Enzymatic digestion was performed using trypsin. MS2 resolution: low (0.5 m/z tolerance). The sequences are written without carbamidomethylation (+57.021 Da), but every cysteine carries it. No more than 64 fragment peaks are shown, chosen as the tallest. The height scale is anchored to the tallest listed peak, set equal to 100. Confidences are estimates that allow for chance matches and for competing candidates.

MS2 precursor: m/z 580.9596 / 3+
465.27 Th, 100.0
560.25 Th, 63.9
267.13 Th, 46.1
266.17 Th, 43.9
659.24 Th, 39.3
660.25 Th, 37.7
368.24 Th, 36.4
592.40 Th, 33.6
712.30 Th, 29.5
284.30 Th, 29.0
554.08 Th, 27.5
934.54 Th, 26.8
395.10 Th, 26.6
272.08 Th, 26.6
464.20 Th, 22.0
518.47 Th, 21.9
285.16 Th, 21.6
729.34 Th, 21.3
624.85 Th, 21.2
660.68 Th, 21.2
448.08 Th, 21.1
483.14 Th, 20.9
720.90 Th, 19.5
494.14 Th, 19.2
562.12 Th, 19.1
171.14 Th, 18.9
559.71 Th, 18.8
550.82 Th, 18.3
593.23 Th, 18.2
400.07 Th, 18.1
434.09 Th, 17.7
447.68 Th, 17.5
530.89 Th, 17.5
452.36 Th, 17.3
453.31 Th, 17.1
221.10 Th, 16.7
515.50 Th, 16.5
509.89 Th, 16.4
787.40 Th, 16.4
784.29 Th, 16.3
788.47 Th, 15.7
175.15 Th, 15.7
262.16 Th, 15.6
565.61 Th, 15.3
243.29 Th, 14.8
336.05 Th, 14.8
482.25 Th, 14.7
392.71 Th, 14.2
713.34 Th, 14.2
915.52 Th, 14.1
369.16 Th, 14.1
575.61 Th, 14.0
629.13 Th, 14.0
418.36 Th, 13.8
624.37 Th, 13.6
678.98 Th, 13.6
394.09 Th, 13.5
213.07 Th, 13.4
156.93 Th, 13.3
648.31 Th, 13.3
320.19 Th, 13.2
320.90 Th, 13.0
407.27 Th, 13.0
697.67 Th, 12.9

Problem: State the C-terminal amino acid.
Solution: The residue is arginine (R).

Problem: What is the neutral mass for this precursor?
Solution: 1739.857 Da, obtained as 3 × (m/z − 1.00728).

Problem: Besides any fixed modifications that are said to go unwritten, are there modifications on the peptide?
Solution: Yes. Mods: oxidation on M6.

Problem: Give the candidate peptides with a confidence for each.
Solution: GVEHAM(ox)ANKQVCKPR
Chance of being right: 99%

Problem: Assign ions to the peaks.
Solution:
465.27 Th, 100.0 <?>
560.25 Th, 63.9 <y4>
267.13 Th, 46.1 <?>
266.17 Th, 43.9 <?>
659.24 Th, 39.3 <y5>
660.25 Th, 37.7 <?>
368.24 Th, 36.4 <?>
592.40 Th, 33.6 <?>
712.30 Th, 29.5 <b7>
284.30 Th, 29.0 <?>
554.08 Th, 27.5 <?>
934.54 Th, 26.8 <?>
395.10 Th, 26.6 <?>
272.08 Th, 26.6 <y2>
464.20 Th, 22.0 <?>
518.47 Th, 21.9 <?>
285.16 Th, 21.6 <?>
729.34 Th, 21.3 <?>
624.85 Th, 21.2 <?>
660.68 Th, 21.2 <?>
448.08 Th, 21.1 <?>
483.14 Th, 20.9 <?>
720.90 Th, 19.5 <?>
494.14 Th, 19.2 <b5>
562.12 Th, 19.1 <?>
171.14 Th, 18.9 <?>
559.71 Th, 18.8 <?>
550.82 Th, 18.3 <y9++>
593.23 Th, 18.2 <?>
400.07 Th, 18.1 <y3>
434.09 Th, 17.7 <?>
447.68 Th, 17.5 <?>
530.89 Th, 17.5 <?>
452.36 Th, 17.3 <?>
453.31 Th, 17.1 <?>
221.10 Th, 16.7 <?>
515.50 Th, 16.5 <y8++>
509.89 Th, 16.4 <?>
787.40 Th, 16.4 <y6>
784.29 Th, 16.3 <?>
788.47 Th, 15.7 <?>
175.15 Th, 15.7 <y1>
262.16 Th, 15.6 <?>
565.61 Th, 15.3 <?>
243.29 Th, 14.8 <?>
336.05 Th, 14.8 <?>
482.25 Th, 14.7 <?>
392.71 Th, 14.2 <?>
713.34 Th, 14.2 <b7 isotope>
915.52 Th, 14.1 <y7>
369.16 Th, 14.1 <?>
575.61 Th, 14.0 <?>
629.13 Th, 14.0 <?>
418.36 Th, 13.8 <?>
624.37 Th, 13.6 <y10++>
678.98 Th, 13.6 <?>
394.09 Th, 13.5 <?>
213.07 Th, 13.4 <?>
156.93 Th, 13.3 <b2>
648.31 Th, 13.3 <?>
320.19 Th, 13.2 <?>
320.90 Th, 13.0 <?>
407.27 Th, 13.0 <?>
697.67 Th, 12.9 <?>